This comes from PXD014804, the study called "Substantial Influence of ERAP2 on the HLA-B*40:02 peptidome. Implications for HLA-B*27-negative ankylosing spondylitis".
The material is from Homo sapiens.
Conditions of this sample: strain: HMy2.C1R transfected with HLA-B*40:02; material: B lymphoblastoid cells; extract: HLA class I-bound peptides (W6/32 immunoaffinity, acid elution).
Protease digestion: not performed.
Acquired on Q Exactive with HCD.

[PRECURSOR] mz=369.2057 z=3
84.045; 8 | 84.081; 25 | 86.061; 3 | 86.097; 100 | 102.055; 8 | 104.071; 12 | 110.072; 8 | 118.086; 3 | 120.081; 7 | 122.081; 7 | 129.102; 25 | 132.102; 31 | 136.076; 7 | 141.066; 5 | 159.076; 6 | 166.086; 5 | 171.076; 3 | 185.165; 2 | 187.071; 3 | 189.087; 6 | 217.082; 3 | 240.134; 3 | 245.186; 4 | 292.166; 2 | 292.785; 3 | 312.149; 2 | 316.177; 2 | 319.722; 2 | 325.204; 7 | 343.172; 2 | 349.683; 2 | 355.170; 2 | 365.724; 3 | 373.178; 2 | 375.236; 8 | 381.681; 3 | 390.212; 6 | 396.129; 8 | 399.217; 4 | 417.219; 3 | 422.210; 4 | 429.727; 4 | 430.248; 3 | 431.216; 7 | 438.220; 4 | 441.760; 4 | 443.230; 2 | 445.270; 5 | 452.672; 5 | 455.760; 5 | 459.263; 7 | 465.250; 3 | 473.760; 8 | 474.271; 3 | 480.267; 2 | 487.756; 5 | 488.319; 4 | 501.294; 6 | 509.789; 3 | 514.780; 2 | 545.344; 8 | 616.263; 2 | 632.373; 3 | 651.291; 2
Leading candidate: SERNM[+15.9949]KVLL - 99%
Mods: oxidation on M5
Calculated monoisotopic mass: 1104.5961 Da
Explained intensity: 48%
Source protein: Peptidyl-prolyl cis-trans isomerase B (PPIB, P23284)
Assignments:
84.045; 8 (E-H2O immonium) | 84.081; 25 (K-NH3 immonium) | 86.061; 3 (?) | 86.097; 100 (L/I immonium) | 102.055; 8 (E immonium) | 104.071; 12 (?) | 110.072; 8 (?) | 118.086; 3 (?) | 120.081; 7 (?) | 122.081; 7 (?) | 129.102; 25 (?) | 132.102; 31 (y1) | 136.076; 7 (?) | 141.066; 5 (?) | 159.076; 6 (?) | 166.086; 5 (?) | 171.076; 3 (?) | 185.165; 2 (?) | 187.071; 3 (?) | 189.087; 6 (a2) | 217.082; 3 (b2) | 240.134; 3 (?) | 245.186; 4 (y2) | 292.166; 2 (?) | 292.785; 3 (?) | 312.149; 2 (?) | 316.177; 2 (?) | 319.722; 2 (?) | 325.204; 7 (?) | 343.172; 2 (?) | 349.683; 2 (?) | 355.170; 2 (b3-H2O) | 365.724; 3 (?) | 373.178; 2 (?) | 375.236; 8 (?) | 381.681; 3 (b6++) | 390.212; 6 (?) | 396.129; 8 (?) | 399.217; 4 (?) | 417.219; 3 (?) | 422.210; 4 (b7-H2O++) | 429.727; 4 (?) | 430.248; 3 (?) | 431.216; 7 (b7++) | 438.220; 4 (?) | 441.760; 4 (?) | 443.230; 2 (?) | 445.270; 5 (y7++) | 452.672; 5 (?) | 455.760; 5 (?) | 459.263; 7 (?) | 465.250; 3 (?) | 473.760; 8 (?) | 474.271; 3 (?) | 480.267; 2 (?) | 487.756; 5 (b8++) | 488.319; 4 (?) | 501.294; 6 (?) | 509.789; 3 (y8++) | 514.780; 2 (?) | 545.344; 8 (?) | 616.263; 2 (?) | 632.373; 3 (?) | 651.291; 2 (?)